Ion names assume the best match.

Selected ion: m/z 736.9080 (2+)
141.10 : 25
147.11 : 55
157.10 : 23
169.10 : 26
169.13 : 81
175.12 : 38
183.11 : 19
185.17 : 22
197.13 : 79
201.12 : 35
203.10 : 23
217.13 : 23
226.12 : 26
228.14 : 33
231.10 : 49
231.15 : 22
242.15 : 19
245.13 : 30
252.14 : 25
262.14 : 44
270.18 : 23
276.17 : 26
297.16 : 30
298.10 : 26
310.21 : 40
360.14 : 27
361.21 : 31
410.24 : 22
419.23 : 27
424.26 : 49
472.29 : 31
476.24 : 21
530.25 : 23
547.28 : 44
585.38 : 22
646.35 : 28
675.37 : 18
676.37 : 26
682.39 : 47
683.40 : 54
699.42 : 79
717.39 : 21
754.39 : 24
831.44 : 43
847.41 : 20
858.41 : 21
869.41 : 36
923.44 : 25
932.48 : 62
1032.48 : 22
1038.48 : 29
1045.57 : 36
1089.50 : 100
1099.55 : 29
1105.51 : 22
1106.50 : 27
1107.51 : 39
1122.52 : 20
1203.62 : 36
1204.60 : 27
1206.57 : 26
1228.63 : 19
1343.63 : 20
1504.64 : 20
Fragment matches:
- y1, 147.11
- b2, 157.10
- b3, 270.18
- b5-H2O, 410.24
- y4, 419.23
- y5-NH3, 530.25
- y5, 547.28
- y6, 646.35
- y7, 717.39
- y8, 831.44
- y9, 932.48
- y10, 1045.57
- y12, 1203.62
Plausible peptides: {"GVLSALTNAVQNTGK": 0.99}
Chemical formula: C62H109N19O22; Calculated monoisotopic mass: 1471.7995 Da; Precursor mass error: +1.4 ppm; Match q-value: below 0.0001; Precursor neutral mass: 1471.801 Da
Further peaks fit a co-eluting peptide: KFPVLNPATEEVIC(+57.02)HVEEGDKADVDK [z=4] - y2 262.14, b2 276.17, y3 361.21, b4 472.29, y4 476.24, b5 585.38, y6 675.37, b6 699.42, y8 847.41

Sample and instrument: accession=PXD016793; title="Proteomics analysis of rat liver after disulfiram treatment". Derived from Rattus norvegicus. Protease: trypsin. Instrument and fragmentation method: Q Exactive, HCD.